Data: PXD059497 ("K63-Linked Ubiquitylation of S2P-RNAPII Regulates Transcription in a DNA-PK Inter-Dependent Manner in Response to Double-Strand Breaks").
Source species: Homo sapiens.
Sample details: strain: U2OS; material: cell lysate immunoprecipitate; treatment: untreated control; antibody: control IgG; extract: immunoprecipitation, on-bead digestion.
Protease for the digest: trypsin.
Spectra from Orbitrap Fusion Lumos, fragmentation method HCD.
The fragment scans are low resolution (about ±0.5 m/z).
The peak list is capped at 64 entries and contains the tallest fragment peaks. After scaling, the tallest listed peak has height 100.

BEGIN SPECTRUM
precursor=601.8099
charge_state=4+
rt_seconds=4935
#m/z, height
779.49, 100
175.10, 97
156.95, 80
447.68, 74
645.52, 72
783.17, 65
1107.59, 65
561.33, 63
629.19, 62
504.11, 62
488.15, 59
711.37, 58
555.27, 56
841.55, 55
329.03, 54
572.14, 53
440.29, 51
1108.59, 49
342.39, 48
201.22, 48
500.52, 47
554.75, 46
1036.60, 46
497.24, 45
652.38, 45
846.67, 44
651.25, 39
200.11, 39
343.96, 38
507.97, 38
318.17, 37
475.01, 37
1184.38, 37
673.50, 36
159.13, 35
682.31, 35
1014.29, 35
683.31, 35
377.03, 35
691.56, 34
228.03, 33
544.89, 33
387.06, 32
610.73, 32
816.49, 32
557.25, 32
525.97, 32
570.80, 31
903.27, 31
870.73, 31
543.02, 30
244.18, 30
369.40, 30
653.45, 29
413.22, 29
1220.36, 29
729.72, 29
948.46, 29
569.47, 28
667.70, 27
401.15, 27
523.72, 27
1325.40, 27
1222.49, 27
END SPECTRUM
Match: APNLDKMADDLLAAADKYALER, 90%
Modifications: none | Chemical formula: C104H170N28O35S | Theoretical neutral mass: 2403.2104 Da | Mass error: +0.0 ppm | Explained intensity: 19% | Bonds covered: 8 of 21 | Protein: Speckle-type POZ protein (SPOP, O43791) | Protein positions: 263-284 | Organism: Homo sapiens | Neutral mass: 2403.210 Da
Explained peaks:
175.10,y1
610.73,y11^2+
651.25,y5
667.70,y12^2+
779.49,y6
841.55,b8
948.46,y8-NH3
1036.60,y9
1107.59,y10
1108.59,y10 isotope